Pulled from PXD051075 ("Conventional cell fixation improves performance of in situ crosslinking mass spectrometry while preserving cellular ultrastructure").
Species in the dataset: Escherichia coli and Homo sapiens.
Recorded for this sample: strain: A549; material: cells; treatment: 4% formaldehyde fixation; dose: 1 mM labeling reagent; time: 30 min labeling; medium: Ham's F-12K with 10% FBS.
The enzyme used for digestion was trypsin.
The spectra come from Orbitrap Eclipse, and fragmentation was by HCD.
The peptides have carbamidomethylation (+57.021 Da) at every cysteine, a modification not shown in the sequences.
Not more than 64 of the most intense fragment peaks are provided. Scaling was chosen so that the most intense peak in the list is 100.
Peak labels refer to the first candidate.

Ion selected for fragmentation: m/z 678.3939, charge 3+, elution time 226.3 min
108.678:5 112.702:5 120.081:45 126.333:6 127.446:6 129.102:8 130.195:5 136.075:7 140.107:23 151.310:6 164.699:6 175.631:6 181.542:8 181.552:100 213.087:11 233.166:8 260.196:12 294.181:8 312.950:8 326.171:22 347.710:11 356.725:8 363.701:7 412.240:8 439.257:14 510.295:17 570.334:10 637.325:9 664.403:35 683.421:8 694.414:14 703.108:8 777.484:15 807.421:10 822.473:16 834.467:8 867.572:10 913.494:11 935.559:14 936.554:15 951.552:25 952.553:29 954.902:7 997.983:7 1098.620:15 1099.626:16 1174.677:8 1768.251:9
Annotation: 260.196: y_2 | 664.403: y_6 | 777.484: y_7 | 951.552: y_9 | 1098.620: y_10 | 213.087: b_2 | 326.171: b_3 | 439.257: b_4 | 510.295: b_5 | 694.414: b_6 | 347.710: b_6(2+) | 822.473: b_7 | 935.559: b_8 | 129.102: y_1-H2O | 120.081: imm(F) | 936.554: b_8+i | 952.553: y_9+i | 1099.626: y_10+i
Match: DPIIAK(prop)QLFSSLFSGILK (0.90)
Modified residues: propionylation on K6
Elemental formula: C97H157N21O26
Calculated mass: 2032.1609 Da
Backbone bonds with an ion: 11 of 17
Source protein: DNA-dependent protein kinase catalytic subunit (PRKDC, P78527)
Protein positions: 2801-2818
Residues whose order the peaks leave open: D1-P2, F13-I16, L17-K18